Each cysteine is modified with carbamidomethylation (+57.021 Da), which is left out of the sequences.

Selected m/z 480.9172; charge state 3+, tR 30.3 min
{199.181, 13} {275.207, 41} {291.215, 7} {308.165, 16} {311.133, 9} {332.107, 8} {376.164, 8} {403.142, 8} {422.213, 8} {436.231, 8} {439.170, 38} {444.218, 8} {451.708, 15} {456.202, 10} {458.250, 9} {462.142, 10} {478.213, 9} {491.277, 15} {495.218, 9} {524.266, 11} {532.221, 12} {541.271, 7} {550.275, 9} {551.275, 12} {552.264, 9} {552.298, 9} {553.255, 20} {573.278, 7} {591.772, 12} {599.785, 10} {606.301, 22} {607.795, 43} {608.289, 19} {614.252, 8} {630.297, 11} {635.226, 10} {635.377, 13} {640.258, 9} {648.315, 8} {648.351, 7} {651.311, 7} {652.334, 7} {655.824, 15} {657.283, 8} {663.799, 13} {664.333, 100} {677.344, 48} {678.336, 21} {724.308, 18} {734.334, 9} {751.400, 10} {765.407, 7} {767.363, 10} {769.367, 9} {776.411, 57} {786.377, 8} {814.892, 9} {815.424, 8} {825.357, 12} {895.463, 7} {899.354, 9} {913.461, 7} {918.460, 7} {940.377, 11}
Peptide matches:
#1 ILDWHVAN(deam)TDKK | 0.99
Chemical formula: C65H101N17O20
Cleavages seen: 9 of 11
Protein match: Transaldolase (TALDO1, P37837)
Position in protein: 193-204
Taxon: Homo sapiens
Fragment ions:
- 664.333: y11(2+)
- 776.411: y7
- 677.344: y6
- 607.795: y10(2+)
- 275.207: y2
- 439.170: internal-DWH
- 606.301: y5
- 491.277: y4
- 655.824: y11-17(2+)
- 199.181: a2
- 550.275: y9(2+)
- 403.142: internal-AN(deam)TD
- 332.107: internal-N(deam)TD
- 541.271: y9-18(2+)
- 895.463: y8-18
- 913.461: y8

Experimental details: The sample is from Homo sapiens. Sample conditions: material: esophagogastric junction tissue. enzyme=trypsin. The instrument was autoflex.